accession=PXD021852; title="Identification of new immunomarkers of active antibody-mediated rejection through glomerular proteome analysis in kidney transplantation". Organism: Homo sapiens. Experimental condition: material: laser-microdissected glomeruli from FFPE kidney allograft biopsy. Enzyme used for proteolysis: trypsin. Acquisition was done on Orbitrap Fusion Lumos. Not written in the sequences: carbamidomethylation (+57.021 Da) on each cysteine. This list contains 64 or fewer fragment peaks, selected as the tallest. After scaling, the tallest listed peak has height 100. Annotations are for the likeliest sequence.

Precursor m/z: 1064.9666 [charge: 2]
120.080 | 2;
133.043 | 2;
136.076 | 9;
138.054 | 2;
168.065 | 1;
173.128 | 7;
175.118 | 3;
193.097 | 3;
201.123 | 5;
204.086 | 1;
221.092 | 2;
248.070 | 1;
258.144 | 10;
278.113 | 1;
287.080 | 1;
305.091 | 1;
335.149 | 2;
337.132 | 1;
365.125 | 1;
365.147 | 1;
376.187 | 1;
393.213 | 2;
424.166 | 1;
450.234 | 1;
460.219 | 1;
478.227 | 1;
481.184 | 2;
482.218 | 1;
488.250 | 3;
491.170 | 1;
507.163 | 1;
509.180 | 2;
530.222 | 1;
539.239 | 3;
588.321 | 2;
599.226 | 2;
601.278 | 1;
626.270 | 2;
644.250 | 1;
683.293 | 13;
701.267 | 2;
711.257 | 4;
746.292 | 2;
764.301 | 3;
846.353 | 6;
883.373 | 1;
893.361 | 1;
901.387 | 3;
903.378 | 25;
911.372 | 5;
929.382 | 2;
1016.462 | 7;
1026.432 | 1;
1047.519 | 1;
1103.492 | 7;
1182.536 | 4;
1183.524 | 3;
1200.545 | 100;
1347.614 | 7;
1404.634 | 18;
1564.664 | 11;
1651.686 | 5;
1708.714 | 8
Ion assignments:
* 1200.545 = y11
* 903.378 = y8
* 1404.634 = y13
* 683.293 = y6
* 1564.664 = y14
* 258.144 = b3
* 136.076 = imm Y
* 1708.714 = y16
* 1103.492 = y10
* 173.128 = a2
* 1016.462 = y9
* 1347.614 = y12
* 846.353 = y7
* 201.123 = b2
* 911.372 = b9-H2O
* 1651.686 = y15
* 1182.536 = y11-H2O
* 175.118 = y1
* 1183.524 = y11-NH3
* 901.387 = a9
* 539.239 = y4
* 193.097 = int(GY-CO)
* 764.301 = b8-H2O
* 335.149 = y2
* 929.382 = b9
* 133.043 = imm C(cam)
* 120.080 = imm F
* 626.270 = y5
* 221.092 = int(GY)
* 450.234 = a5
* 460.219 = b5-H2O
* 365.147 = int(GYGS)
* 482.218 = y3
* 305.091 = int(GSC)
* 1026.432 = b10
* 365.125 = int(CGF)
* 287.080 = int(GSC-H2O)
* 278.113 = int(GYG)
* 478.227 = b5
* 248.070 = int(SC)
First choice: SLGYGSCGFPSLGYGSGFCR
Estimated confidence: very high, 99%
PTMs: only the fixed ones
Molecular formula: C93H133N25O29S2
Explained intensity: 88%
Bond coverage: 18 of 19
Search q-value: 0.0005
Organism: Homo sapiens
Observed mass: 2127.919 Da
Order not fixed by the main ion series: S1-L2